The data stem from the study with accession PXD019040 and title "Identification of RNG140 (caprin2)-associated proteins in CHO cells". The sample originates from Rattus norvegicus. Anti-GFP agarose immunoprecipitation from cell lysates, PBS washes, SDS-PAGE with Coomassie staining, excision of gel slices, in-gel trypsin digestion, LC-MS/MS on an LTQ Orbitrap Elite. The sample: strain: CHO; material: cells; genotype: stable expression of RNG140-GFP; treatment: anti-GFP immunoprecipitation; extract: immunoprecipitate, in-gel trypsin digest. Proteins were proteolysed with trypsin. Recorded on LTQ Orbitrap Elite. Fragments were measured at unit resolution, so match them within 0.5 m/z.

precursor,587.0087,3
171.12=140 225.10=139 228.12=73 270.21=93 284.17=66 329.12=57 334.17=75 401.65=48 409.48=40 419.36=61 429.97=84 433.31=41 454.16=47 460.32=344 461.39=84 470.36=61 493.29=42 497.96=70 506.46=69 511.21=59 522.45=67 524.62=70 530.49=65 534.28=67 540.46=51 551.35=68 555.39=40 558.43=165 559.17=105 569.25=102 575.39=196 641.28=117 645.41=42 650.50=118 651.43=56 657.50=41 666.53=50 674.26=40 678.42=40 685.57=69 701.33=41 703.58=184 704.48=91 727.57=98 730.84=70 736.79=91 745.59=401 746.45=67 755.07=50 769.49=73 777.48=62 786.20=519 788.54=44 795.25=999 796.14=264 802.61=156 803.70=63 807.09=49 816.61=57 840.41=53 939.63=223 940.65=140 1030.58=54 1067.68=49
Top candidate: AVVGTTYKHVKDLLSK
Estimated confidence: confident, 99%
Mods: none | Calculated monoisotopic mass: 1758.0040 Da | Precursor mass error: +0.2 ppm | Intensity explained: 59% | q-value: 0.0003 | Source protein: Caprin family member 2 (Caprin2, A0ABK0M449) | Location: 301-316 | Precursor neutral mass: 1758.004 Da | Order taken from the database: A1-V2, G4-T5, T6-Y7, L13-S15
Annotated peaks:
171.12,b2
270.21,b3
460.32,y4
461.39,y4+i
534.28,y9^2
558.43,y5-NH3
575.39,y5
650.50,b12^2
666.53,y11^2
685.57,y6-H2O
703.58,y6
704.48,y6+i
745.59,y13^2
786.20,y14-H2O^2
795.25,y14^2
802.61,y7
803.70,y7+i
807.09,b15^2
939.63,y8
940.65,y8+i
1067.68,y9